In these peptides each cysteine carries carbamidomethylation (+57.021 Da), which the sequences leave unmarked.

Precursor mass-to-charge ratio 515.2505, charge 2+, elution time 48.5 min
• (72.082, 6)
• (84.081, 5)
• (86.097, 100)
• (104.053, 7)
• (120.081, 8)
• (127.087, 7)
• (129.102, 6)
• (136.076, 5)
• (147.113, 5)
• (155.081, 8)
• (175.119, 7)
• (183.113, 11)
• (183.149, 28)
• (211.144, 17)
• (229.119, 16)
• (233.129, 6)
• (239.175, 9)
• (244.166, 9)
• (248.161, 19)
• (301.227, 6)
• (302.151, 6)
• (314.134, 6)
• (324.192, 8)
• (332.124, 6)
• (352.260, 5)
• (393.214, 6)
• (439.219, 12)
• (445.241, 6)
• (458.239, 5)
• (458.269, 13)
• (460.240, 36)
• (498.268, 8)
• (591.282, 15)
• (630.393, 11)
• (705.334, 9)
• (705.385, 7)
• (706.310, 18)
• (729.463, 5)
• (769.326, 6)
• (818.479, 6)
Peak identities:
147.113  y1 +K
248.161  y2 +T
460.240  y4 +PD
591.282  y5 +M
706.310  y6 +D
324.192  b3 +(-17.03)-QVL
439.219  b4 +D
129.102  y1-H2O
183.113  a2
229.119  LD internal
314.134  PDT internal
72.082  imm V
84.081  imm K-NH3
86.097  imm L/I
104.053  imm M
Sequences that fit:
* (-17.03)-QVLDMPDTK 99%
Error: +1.6 ppm; Matched intensity: 56%; Source protein: Sll1762 protein (sll1762, P73643); Taxon: Synechocystis sp.; Measured neutral mass: 1028.486 Da; Order taken from the database: Q1-L3, P6-D7

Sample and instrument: Sample from Synechocystis sp. PCC 6803 substr. GT-I. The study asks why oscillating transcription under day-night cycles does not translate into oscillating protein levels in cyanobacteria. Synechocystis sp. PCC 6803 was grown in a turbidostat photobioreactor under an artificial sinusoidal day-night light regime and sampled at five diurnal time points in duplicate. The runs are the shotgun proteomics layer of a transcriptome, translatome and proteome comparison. Conditions of this sample: strain: PCC 6803 substrain GT-I; material: cells; medium: BG-11; setting: turbidostat photobioreactor, artificial day-night light regime, 7% CO2. Enzymatic digestion was performed using trypsin. How were the spectra acquired? On Q Exactive HF, using HCD.